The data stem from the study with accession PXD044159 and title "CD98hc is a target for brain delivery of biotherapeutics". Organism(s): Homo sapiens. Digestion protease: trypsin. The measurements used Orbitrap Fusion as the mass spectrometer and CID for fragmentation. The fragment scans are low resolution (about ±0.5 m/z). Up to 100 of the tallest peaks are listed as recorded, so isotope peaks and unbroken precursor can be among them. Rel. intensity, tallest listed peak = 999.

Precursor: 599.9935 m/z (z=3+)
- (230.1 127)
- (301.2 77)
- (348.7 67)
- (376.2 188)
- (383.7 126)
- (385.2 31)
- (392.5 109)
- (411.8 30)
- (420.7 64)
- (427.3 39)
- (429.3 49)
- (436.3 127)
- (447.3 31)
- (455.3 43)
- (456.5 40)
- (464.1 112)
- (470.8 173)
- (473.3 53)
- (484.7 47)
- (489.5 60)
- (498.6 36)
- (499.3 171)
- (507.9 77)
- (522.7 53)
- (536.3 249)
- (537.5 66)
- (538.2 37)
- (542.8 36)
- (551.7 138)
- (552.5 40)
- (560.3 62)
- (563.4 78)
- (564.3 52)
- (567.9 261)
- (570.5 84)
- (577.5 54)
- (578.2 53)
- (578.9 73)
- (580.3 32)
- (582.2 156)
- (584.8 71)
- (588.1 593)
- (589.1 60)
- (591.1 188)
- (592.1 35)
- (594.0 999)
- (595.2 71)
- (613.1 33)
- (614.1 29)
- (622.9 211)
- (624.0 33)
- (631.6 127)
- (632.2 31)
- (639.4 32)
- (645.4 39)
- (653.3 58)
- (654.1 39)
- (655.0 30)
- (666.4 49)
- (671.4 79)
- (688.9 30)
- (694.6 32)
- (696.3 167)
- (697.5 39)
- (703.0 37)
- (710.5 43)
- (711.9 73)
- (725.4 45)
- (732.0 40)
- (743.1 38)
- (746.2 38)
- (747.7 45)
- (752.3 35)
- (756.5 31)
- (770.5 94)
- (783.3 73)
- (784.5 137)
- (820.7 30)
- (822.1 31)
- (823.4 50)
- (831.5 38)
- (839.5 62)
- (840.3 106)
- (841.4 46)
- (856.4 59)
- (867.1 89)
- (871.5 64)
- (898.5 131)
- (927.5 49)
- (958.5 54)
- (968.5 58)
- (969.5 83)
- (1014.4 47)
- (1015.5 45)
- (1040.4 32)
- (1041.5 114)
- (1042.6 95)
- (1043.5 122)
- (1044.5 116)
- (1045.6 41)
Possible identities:
  (tmt)-GAIVTISSGSC(cam)C(cam)K(tmt)	high, 99%
Calculated monoisotopic mass: 1796.9530 Da | Precursor error: +3.1 ppm | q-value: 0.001 | Protein: Inactive hydroxysteroid dehydrogenase-like protein 1 (HSDL1, Q3SXM5) | Stretches of unproven order: G1-T5
Peak annotations: 376.2 is y1, 383.7 is b6-H2O²⁺, 436.3 is b7²⁺, 464.1 is y6²⁺, 470.8 is b8-H2O²⁺, 536.3 is y2, 551.7 is b10²⁺, 594.0 is p-H2O³⁺, 622.9 is b11-H2O²⁺, 671.4 is b5, 696.3 is y3, 697.5 is y3 isotope, 783.3 is y4, 784.5 is b6, 840.3 is y5, 841.4 is y5 isotope, 871.5 is b7, 927.5 is y6, 958.5 is b8, 1014.4 is y7